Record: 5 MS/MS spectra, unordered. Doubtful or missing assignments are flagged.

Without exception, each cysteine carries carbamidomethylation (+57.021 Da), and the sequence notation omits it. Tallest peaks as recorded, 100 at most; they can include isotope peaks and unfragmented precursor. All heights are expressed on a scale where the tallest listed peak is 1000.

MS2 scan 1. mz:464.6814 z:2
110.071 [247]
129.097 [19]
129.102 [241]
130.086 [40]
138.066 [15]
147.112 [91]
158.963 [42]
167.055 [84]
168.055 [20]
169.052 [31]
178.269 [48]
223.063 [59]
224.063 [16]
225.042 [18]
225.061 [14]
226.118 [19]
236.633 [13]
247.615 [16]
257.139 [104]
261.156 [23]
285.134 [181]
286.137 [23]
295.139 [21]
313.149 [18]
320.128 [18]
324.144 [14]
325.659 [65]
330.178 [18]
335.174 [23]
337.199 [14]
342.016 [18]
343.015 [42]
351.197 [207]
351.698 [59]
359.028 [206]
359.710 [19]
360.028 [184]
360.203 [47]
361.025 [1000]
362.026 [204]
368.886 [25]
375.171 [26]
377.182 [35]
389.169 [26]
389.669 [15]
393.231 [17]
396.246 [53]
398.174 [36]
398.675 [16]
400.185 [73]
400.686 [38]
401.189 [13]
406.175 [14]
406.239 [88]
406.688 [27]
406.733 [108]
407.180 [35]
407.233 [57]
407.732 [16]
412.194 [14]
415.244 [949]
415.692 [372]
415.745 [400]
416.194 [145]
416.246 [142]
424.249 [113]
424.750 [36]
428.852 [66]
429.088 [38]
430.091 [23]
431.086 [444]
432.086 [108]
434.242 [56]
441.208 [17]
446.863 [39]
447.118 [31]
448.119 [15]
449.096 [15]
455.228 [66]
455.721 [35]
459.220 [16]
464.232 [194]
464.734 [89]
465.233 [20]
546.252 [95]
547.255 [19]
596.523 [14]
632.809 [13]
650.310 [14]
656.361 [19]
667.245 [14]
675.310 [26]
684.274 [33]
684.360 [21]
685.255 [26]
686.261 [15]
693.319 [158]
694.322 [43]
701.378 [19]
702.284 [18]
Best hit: HFSES(+79.97)NK (weak) / HFS(+79.97)ESNK (weak)
Annotation for the leading candidate: 147.112 [y1], 261.156 [y2], 285.134 [b2], 129.102 [y1-H2O], 130.086 [y1-NH3], 330.178 [y3-H3PO4], 459.220 [y4-H3PO4], 546.252 [y5-H3PO4], 693.319 [y6-H3PO4], 684.274 [b6-H3PO4], 257.139 [a2], 415.692 [precursor-H3PO4^2+], 110.071 [Imm-H], 286.137 [b2 isotope], 416.194 [precursor-H3PO4^2+ isotope], 547.255 [y5-H3PO4 isotope], 694.322 [y6-H3PO4 isotope]

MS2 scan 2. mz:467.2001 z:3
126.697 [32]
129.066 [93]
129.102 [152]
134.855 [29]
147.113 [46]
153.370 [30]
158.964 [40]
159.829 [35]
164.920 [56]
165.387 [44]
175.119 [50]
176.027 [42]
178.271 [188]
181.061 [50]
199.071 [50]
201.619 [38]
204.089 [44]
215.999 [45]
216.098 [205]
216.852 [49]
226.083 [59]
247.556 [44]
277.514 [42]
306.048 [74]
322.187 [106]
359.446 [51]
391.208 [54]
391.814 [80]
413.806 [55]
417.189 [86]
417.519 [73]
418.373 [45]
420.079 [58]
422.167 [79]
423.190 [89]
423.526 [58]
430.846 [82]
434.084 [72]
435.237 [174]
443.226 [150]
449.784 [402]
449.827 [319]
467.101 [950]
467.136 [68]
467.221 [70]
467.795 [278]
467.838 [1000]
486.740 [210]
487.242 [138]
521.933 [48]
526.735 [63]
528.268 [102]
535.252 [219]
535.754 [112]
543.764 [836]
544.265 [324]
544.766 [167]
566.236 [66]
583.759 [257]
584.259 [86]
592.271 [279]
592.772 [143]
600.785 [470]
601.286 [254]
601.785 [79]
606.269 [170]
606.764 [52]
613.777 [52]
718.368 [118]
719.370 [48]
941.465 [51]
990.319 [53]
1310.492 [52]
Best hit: TNNSSNRHS(+79.97)FR (strong) / TNNSS(+79.97)NRHSFR (very weak)
Mods: phosphorylation on S9
Chemical formula: C52H83N22O22P
Bonds covered: 4 of 10
Annotation for the leading candidate: 175.119 [y1], 322.187 [y2], 216.098 [b2], 417.189 [b4], 391.208 [y3-H3PO4], 528.268 [y4-H3PO4], 443.226 [y7-H3PO4^2+], 486.740 [y8-H3PO4^2+], 526.735 [y8-H2O^2+], 543.764 [y9-H3PO4^2+], 583.759 [y9-H2O^2+], 600.785 [y10-H3PO4^2+], 199.071 [b2-NH3], 487.242 [y8-H3PO4^2+ isotope], 544.265 [y9-H3PO4^2+ isotope], 544.766 [y9-H3PO4^2+ 2nd isotope], 584.259 [y9-H2O^2+ isotope], 601.286 [y10-H3PO4^2+ isotope], 601.785 [y10-H3PO4^2+ 2nd isotope]

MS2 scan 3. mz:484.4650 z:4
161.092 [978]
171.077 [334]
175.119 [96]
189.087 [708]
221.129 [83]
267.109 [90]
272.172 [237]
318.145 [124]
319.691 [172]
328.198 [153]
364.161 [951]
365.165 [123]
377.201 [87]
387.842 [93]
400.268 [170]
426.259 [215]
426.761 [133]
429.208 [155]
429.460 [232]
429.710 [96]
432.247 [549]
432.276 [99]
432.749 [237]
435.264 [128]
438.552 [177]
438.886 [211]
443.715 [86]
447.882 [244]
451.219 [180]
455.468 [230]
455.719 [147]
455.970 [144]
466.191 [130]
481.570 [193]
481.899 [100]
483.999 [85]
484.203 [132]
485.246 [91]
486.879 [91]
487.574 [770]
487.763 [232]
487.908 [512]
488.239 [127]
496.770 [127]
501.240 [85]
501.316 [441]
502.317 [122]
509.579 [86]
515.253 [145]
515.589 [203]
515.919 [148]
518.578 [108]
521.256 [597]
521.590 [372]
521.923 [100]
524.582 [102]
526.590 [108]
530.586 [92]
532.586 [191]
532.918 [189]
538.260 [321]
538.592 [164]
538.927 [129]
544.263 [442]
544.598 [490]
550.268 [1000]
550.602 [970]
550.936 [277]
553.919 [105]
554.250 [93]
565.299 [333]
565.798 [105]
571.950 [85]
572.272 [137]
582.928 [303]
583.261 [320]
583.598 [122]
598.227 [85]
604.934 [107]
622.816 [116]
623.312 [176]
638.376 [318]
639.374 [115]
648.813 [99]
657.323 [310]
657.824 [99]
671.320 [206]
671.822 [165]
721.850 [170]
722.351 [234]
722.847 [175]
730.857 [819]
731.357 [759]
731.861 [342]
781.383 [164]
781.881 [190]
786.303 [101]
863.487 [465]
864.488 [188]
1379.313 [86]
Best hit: STSTFS(+79.97)DHEPQHTKPR (very strong)
Mods: phosphorylation on S6
Chemical formula: C78H120N25O31P
Bonds covered: 11 of 15
Annotation: 175.119 [y1], 272.172 [y2], 400.268 [y3], 501.316 [y4], 638.376 [y5], 319.691 [y5^2+], 863.487 [y7], 432.247 [y7^2+], 496.770 [y8^2+], 565.299 [y9^2+], 377.201 [y9^3+], 622.816 [y10^2+], 553.919 [y13^3+], 582.928 [y14^3+], 189.087 [b2], 487.763 [y8-H2O^2+], 657.323 [y11-H3PO4^2+], 730.857 [y12-H3PO4^2+], 781.383 [y13-H3PO4^2+], 171.077 [b2-H2O], 161.092 [a2], 364.161 [internal-HEP], 365.165 [internal-HEP isotope], 432.749 [y7^2+ isotope], 502.317 [y4 isotope], 554.250 [y13^3+ isotope], 565.798 [y9^2+ isotope], 583.261 [y14^3+ isotope], 583.598 [y14^3+ 2nd isotope], 623.312 [y10^2+ isotope], 639.374 [y5 isotope], 657.824 [y11-H3PO4^2+ isotope], 731.357 [y12-H3PO4^2+ isotope], 731.861 [y12-H3PO4^2+ 2nd isotope], 781.881 [y13-H3PO4^2+ isotope], 864.488 [y7 isotope]

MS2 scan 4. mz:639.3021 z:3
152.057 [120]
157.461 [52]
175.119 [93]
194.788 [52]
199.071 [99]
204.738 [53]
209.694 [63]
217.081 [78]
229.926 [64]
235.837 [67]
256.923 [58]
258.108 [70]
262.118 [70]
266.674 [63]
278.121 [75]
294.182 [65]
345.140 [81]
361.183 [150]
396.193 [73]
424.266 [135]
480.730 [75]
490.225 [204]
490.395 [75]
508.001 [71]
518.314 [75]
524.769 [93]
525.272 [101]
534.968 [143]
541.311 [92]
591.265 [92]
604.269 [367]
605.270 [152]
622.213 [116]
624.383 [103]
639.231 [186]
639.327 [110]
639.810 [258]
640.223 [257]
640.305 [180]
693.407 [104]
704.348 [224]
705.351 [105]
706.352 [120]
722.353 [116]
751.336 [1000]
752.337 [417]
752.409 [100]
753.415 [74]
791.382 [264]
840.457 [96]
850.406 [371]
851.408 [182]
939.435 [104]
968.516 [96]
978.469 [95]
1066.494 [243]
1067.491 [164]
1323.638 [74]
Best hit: RVS(+79.97)VSLSEQVFNEGER (strong)
Mods: phosphorylation on S3
Chemical formula: C77H127N24O31P
Bonds covered: 8 of 15
Annotation: 175.119 [y1], 361.183 [y3], 490.225 [y4], 604.269 [y5], 751.336 [y6], 850.406 [y7], 978.469 [y8], 722.353 [b6], 1066.494 [b9], 480.730 [y8-H2O^2+], 424.266 [b4-H3PO4], 591.265 [b5-H2O], 624.383 [b6-H3PO4], 704.348 [b6-H2O], 791.382 [b7-H2O], 396.193 [b7-H2O^2+], 840.457 [b8-H3PO4], 968.516 [b9-H3PO4], 199.071 [internal-SE-H2O], 217.081 [internal-SE], 258.108 [internal-EQ], 262.118 [internal-FN], 345.140 [internal-SEQ], 605.270 [y5 isotope], 705.351 [b6-H2O isotope], 752.337 [y6 isotope], 851.408 [y7 isotope], 1067.491 [b9 isotope]

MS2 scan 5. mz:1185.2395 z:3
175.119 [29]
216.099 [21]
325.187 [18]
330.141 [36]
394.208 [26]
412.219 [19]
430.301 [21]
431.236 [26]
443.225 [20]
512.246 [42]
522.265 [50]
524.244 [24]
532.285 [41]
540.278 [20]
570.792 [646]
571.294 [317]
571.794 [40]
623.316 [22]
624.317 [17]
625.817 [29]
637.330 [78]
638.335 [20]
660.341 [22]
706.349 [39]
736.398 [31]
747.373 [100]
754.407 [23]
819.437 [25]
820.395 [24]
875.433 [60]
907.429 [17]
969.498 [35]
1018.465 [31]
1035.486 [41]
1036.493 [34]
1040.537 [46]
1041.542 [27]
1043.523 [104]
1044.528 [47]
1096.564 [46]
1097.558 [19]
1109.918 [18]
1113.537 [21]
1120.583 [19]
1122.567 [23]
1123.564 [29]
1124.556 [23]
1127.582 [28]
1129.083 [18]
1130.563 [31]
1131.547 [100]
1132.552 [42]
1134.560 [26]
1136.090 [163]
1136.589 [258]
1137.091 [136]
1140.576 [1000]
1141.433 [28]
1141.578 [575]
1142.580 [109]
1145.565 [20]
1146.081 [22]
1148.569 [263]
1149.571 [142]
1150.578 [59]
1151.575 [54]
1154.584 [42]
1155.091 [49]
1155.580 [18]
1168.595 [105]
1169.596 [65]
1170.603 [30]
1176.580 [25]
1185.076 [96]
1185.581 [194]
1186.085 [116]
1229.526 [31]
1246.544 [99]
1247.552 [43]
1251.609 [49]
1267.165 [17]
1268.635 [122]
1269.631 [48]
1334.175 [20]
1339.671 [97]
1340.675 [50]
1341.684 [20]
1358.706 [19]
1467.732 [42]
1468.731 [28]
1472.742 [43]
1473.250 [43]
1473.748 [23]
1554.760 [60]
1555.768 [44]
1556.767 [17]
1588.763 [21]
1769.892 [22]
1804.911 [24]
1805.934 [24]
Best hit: NSQIS(+79.97)PPNSQIPINSQTLSQAQPPAQSQTQQR (very strong)
Mods: phosphorylation on S5
Chemical formula: C144H238N47O56P
Bonds covered: 16 of 31
Annotation: 175.119 [y1], 431.236 [y3], 532.285 [y4], 660.341 [y5], 747.373 [y6], 875.433 [y7], 1043.523 [y9], 522.265 [y9^2+], 1140.576 [y10], 570.792 [y10^2+], 1268.635 [y11], 1339.671 [y12], 1467.732 [y13], 1554.760 [y14], 1154.584 [y21^2+], 1472.742 [y27^2+], 330.141 [b3], 443.225 [b4], 1246.544 [b11], 1122.567 [y10-H2O], 1251.609 [y11-NH3], 625.817 [y11-H2O^2+], 1146.081 [y21-NH3^2+], 512.246 [b5-H3PO4], 706.349 [b7-H3PO4], 820.395 [b8-H3PO4], 907.429 [b9-H3PO4], 1035.486 [b10-H3PO4], 1148.569 [b11-H3PO4], 1229.526 [b11-NH3], 1358.706 [b13-H3PO4], 216.099 [internal-SQ], 325.187 [internal-PIN], 394.208 [internal-AQPP], 412.219 [internal-PINS], 524.244 [internal-PPNSQ], 540.278 [internal-PNSQI], 637.330 [internal-PPNSQI], 571.294 [y10^2+ isotope], 571.794 [y10^2+ 2nd isotope], 638.335 [internal-PPNSQI isotope], 1036.493 [b10-H3PO4 isotope], 1044.528 [y9 isotope], 1123.564 [y10-H2O isotope], 1124.556 [y10-H2O 2nd isotope], 1141.578 [y10 isotope], 1142.580 [y10 2nd isotope], 1149.571 [b11-H3PO4 isotope], 1150.578 [b11-H3PO4 2nd isotope], 1151.575 [b11-H3PO4 3rd isotope], 1155.091 [y21^2+ isotope], 1155.580 [y21^2+ 2nd isotope], 1247.552 [b11 isotope], 1269.631 [y11 isotope], 1340.675 [y12 isotope], 1341.684 [y12 2nd isotope], 1468.731 [y13 isotope], 1473.250 [y27^2+ isotope], 1473.748 [y27^2+ 2nd isotope], 1555.768 [y14 isotope], 1556.767 [y14 2nd isotope]

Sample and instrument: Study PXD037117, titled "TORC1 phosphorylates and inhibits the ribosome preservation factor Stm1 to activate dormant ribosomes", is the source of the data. Organisms in this study: Saccharomyces cerevisiae and Homo sapiens. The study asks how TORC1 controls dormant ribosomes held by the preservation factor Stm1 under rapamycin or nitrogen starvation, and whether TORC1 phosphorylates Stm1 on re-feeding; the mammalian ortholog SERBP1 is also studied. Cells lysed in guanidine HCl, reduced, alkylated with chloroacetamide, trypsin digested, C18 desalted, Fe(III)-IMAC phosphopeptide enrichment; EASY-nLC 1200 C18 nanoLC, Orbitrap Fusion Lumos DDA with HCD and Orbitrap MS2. For these measurements the instrument was Orbitrap Fusion Lumos.